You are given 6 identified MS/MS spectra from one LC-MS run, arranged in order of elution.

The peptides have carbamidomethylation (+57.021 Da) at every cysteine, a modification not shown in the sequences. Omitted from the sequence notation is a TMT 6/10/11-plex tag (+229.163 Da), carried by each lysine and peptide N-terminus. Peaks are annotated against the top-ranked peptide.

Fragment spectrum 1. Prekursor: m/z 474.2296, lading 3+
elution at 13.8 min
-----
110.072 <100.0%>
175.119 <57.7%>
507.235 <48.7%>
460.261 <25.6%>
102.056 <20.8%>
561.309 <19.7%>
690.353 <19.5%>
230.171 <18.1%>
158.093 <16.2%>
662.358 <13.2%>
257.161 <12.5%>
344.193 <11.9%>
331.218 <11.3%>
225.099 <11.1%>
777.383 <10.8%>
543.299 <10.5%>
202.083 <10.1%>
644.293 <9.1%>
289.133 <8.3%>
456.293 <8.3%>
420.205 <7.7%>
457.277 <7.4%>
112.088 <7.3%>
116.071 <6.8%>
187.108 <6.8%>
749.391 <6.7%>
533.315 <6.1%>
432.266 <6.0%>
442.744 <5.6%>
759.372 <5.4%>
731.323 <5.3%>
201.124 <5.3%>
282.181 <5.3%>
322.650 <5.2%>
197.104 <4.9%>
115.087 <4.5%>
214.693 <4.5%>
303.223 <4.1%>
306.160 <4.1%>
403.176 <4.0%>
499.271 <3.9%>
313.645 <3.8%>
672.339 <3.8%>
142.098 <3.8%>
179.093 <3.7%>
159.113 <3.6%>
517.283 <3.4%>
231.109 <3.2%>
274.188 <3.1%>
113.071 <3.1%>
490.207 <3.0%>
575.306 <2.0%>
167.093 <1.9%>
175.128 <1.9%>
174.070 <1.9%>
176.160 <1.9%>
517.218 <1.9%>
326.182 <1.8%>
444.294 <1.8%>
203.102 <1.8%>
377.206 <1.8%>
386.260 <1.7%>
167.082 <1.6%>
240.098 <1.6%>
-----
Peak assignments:
  175.119 y1 +R
  306.160 y2 +M
  420.205 y3 +N
  507.235 y4 +S
  644.293 y5 +H
  322.650 y5++
  731.323 y6 +S
  331.218 b1 +T
  460.261 b2 +E
  561.309 b3 +T
  690.353 b4 +E
  777.383 b5 +S
  158.093 y1-NH3
  289.133 y2-NH3
  403.176 y3-NH3
  490.207 y4-NH3
  313.645 y5-H2O++
  543.299 b3-H2O
  672.339 b4-H2O
  759.372 b5-H2O
  303.223 a1
  432.266 a2
  533.315 a3
  662.358 a4
  749.391 a5
  197.104 internal SH-CO
  202.083 internal SN
  225.099 internal SH
  102.056 immonium E
  110.072 immonium H
  112.088 immonium R-NH3
  230.171 intact tag
Call: TETESHSNMR
ID confidence: 99%
Other candidates: none
Species: Mus musculus

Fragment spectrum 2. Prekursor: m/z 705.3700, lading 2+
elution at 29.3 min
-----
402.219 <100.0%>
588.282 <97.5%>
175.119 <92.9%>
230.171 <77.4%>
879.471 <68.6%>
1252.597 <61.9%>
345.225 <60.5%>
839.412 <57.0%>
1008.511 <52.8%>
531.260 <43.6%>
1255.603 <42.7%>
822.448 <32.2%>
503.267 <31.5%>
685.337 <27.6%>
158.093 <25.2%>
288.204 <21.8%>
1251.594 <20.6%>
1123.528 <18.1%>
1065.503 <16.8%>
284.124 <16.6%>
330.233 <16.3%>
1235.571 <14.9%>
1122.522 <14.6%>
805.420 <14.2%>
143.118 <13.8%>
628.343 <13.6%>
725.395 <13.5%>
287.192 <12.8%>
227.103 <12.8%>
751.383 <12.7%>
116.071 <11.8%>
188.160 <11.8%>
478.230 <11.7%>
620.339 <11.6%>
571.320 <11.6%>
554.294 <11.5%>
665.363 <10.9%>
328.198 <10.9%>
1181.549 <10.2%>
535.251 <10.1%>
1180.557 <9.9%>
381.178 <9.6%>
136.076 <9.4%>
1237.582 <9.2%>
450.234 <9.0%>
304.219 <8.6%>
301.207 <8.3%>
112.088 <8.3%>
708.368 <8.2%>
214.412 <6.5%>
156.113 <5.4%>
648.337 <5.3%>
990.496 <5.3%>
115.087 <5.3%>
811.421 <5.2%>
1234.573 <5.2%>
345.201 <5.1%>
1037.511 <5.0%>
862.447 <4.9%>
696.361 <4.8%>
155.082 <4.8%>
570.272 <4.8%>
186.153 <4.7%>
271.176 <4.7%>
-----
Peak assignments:
  175.119 y1 +R
  288.204 y2 +L
  345.225 y3 +G
  571.320 y5 +PE
  628.343 y6 +G
  725.395 y7 +P
  822.448 y8 +P
  879.471 y9 +G
  1008.511 y10 +E
  1123.528 y11 +D
  287.192 b1 +G
  402.219 b2 +D
  531.260 b3 +E
  588.282 b4 +G
  685.337 b5 +P
  839.412 b7 +PG
  1065.503 b9 +PE
  1122.522 b10 +G
  158.093 y1-NH3
  271.176 y2-NH3
  328.198 y3-NH3
  554.294 y5-NH3
  708.368 y7-NH3
  805.420 y8-NH3
  862.447 y9-NH3
  990.496 y10-H2O
  570.272 b4-H2O
  503.267 a3
  811.421 a7
  1037.511 a9
  696.361 parent-H2O++
  155.082 internal GP
  227.103 internal PE
  284.124 internal EGP
  381.178 internal EGPP
  478.230 internal PPGPE
  535.251 internal PPGPEG
  112.088 immonium R-NH3
  230.171 intact tag
Call: GDEGPPGPEGLR
ID confidence: 99%
Other candidates: none
Species: Mus musculus

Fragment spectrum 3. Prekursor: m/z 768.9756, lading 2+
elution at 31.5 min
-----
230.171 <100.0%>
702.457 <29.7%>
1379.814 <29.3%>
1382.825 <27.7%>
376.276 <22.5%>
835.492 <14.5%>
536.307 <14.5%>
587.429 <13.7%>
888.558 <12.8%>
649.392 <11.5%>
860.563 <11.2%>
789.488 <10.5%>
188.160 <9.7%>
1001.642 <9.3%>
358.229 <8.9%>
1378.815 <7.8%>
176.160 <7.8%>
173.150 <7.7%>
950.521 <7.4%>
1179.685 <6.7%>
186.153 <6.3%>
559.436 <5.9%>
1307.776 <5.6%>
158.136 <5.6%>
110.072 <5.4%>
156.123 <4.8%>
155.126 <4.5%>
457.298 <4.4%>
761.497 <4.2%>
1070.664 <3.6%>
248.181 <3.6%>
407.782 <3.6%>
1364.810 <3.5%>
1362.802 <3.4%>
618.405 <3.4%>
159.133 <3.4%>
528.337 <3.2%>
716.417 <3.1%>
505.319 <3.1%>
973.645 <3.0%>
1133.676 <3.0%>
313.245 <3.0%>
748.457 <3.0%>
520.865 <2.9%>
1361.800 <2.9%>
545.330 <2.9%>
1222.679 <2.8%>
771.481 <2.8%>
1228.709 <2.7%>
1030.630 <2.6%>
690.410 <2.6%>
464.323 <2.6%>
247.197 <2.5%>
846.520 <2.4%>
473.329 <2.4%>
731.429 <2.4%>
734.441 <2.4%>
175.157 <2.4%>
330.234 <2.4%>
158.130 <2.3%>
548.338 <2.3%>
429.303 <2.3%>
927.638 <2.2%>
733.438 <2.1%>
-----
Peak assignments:
  376.276 y1 +K
  536.307 y2 +C
  649.392 y3 +L
  748.457 y4 +V
  835.492 y5 +S
  950.521 y6 +D
  587.429 b1 +K
  702.457 b2 +D
  789.488 b3 +S
  888.558 b4 +V
  1001.642 b5 +L
  731.429 y4-NH3
  771.481 b3-H2O
  559.436 a1
  761.497 a3
  860.563 a4
  973.645 a5
  230.171 intact tag
Call: KDSVLCK
ID confidence: 99%
Other candidates: none
Species: Mus musculus

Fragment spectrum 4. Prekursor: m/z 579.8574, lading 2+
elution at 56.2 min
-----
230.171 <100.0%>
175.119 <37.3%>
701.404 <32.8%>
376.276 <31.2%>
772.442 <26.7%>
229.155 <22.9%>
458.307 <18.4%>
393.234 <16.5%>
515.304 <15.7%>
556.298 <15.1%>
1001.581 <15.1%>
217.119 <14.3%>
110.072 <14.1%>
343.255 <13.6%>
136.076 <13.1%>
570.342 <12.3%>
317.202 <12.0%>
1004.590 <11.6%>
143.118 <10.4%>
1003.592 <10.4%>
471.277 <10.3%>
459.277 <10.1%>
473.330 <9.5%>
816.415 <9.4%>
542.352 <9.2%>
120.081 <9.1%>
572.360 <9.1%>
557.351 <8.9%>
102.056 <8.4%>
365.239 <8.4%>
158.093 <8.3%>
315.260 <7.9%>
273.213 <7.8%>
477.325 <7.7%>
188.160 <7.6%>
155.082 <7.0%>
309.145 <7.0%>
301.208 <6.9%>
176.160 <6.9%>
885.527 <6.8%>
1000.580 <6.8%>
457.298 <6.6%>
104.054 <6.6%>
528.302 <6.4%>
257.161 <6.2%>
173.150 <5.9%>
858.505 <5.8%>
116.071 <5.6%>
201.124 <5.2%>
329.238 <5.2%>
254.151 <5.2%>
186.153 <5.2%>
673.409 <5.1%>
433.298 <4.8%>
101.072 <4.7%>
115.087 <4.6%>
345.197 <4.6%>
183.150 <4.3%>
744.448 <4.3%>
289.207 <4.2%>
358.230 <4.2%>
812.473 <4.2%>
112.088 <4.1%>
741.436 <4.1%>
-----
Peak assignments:
  175.119 y1 +R
  458.307 y4 +ALV
  858.505 y8
  301.208 b1 +A
  358.230 b2 +G
  459.277 b3 +T
  572.360 b4 +L
  701.404 b5 +E
  772.442 b6 +A
  885.527 b7 +L
  158.093 y1-NH3
  257.161 y2-NH3
  273.213 a1
  673.409 a5
  744.448 a6
  102.056 immonium E
  112.088 immonium R-NH3
  230.171 intact tag
Call: AGTLEALVR
ID confidence: 99%
Other candidates: none
Species: Mus musculus

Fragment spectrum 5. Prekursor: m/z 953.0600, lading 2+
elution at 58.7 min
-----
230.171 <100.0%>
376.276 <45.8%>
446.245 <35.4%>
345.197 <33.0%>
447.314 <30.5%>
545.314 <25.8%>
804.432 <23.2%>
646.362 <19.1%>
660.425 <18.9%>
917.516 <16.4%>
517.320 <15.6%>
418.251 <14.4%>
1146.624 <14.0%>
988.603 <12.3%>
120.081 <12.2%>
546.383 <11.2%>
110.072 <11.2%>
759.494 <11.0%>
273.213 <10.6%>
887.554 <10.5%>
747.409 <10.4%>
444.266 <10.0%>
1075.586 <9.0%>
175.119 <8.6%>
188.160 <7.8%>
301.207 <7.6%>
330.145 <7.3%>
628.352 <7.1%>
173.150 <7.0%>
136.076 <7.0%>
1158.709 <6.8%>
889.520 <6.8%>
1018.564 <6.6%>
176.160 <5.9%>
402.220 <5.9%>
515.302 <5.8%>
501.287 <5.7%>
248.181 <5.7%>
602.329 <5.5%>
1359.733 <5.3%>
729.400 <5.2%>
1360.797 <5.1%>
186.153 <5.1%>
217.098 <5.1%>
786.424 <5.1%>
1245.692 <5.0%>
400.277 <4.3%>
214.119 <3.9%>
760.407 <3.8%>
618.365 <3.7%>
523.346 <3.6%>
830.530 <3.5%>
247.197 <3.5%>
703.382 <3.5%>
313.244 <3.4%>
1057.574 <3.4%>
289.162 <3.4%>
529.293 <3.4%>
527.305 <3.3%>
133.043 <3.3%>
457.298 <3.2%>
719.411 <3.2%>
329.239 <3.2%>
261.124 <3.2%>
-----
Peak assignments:
  376.276 y1 +K
  447.314 y2 +A
  546.383 y3 +V
  660.425 y4 +N
  759.494 y5 +V
  830.530 y6 +A
  887.554 y7 +G
  988.603 y8 +T
  1158.709 y10 +GL
  1360.797 y12 +TT
  345.197 b1 +D
  446.245 b2 +T
  545.314 b3 +V
  646.362 b4 +T
  747.409 b5 +T
  804.432 b6 +G
  917.516 b7 +L
  1018.564 b8 +T
  1075.586 b9 +G
  1146.624 b10 +A
  1245.692 b11 +V
  1359.733 b12 +N
  527.305 b3-H2O
  628.352 b4-H2O
  729.400 b5-H2O
  786.424 b6-H2O
  1057.574 b9-H2O
  418.251 a2
  517.320 a3
  618.365 a4
  719.411 a5
  889.520 a7
  214.119 internal VN
  230.171 intact tag
Call: DTVTTGLTGAVNVAK
ID confidence: 99%
Other candidates: none
Species: Mus musculus

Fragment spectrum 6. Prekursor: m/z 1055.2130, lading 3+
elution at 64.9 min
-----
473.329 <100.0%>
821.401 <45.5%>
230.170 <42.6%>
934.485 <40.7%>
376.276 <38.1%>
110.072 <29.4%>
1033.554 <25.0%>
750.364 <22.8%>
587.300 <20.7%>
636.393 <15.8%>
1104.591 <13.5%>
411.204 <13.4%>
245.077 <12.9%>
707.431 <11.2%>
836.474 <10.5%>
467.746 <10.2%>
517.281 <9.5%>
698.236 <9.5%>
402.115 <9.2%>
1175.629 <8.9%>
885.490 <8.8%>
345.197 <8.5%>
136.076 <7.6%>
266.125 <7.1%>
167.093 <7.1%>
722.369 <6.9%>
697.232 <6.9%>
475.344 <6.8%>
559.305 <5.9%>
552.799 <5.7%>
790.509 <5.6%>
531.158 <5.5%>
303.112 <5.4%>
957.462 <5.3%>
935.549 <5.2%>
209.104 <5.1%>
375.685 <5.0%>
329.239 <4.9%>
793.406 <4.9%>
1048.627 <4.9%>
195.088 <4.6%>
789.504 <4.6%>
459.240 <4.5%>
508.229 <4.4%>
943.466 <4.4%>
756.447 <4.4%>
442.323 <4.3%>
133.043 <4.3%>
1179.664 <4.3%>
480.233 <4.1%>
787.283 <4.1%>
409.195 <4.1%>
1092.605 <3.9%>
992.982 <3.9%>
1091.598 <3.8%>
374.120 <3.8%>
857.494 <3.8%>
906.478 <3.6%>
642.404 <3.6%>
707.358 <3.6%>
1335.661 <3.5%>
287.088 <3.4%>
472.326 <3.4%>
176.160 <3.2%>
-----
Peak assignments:
  376.276 y1 +K
  473.329 y2 +P
  636.393 y3 +Y
  707.431 y4 +A
  836.474 y5 +E
  935.549 y6 +V
  1048.627 y7 +I
  1179.664 y8 +M
  345.197 b1 +D
  459.240 b3 +GG
  587.300 b4 +Q
  750.364 b5 +Y
  821.401 b6 +A
  934.485 b7 +L
  1033.554 b8 +V
  1104.591 b9 +A
  1175.629 b10 +A
  1335.661 b11 +C
  957.462 b18++
  992.982 b19++ +A
  906.478 y16-NH3++
  559.305 a4
  722.369 a5
  793.406 a6
  167.093 internal GH-CO
  195.088 internal GH
  209.104 internal HA
  266.125 internal GHA
  303.112 internal AAC
  110.072 immonium H
  133.043 immonium C(cam)
  136.076 immonium Y
  230.170 intact tag
Call: DGGQYALVAACAAGGQGHAMIVEAYPK
ID confidence: 99%
Other candidates: none
Species: Mus musculus

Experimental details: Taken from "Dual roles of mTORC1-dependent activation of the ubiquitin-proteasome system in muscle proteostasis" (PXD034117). Sample: Mus musculus. The sample: material: skeletal muscle. Enzyme: trypsin. Instrument | Q Exactive HF.